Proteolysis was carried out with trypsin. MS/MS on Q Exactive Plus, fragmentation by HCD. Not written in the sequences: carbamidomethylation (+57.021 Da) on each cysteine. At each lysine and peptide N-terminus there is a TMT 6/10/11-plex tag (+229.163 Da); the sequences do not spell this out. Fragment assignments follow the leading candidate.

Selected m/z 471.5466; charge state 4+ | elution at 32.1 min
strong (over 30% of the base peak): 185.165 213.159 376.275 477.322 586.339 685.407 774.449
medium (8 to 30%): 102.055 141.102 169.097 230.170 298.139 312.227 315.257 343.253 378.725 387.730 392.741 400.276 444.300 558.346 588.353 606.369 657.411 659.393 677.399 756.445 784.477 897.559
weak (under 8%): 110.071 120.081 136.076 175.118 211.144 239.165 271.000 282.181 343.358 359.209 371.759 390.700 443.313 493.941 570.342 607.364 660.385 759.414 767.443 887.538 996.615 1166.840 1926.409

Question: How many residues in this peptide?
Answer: 13 residues.

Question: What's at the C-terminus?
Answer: Lysine (K).

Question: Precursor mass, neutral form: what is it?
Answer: 1882.157 Da, the result of (m/z minus 1.00728) times 4.

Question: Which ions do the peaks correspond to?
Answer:
376.275 → y1
477.322 → y2
239.165 → y2^2+
606.369 → y3
677.399 → y4
774.449 → y5
387.730 → y5^2+
887.538 → y6
343.253 → b1
586.339 → b3
685.407 → b4
784.477 → b5
897.559 → b6
588.353 → y3-H2O
659.393 → y4-H2O
756.445 → y5-H2O
378.725 → y5-H2O^2+
767.443 → b5-NH3
315.257 → a1
444.300 → a2
558.346 → a3
657.411 → a4
141.102 → internal PA-CO
169.097 → internal PA
185.165 → internal VL-CO
211.144 → internal IP
213.159 → internal VL
282.181 → internal IPA
298.139 → internal PAE
312.227 → internal VVL
102.055 → imm. E
230.170 → tag ion

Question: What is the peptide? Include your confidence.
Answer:
  IENVVLVIPAETK | confident, 99%

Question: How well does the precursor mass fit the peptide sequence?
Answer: Against the calculated m/z of 471.5459, the error is +1.5 ppm.

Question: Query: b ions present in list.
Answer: b1, b3, b4, b5 and b6.

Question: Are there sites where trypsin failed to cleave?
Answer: None.

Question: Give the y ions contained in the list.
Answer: y1, y2, y3, y4, y5 and y6.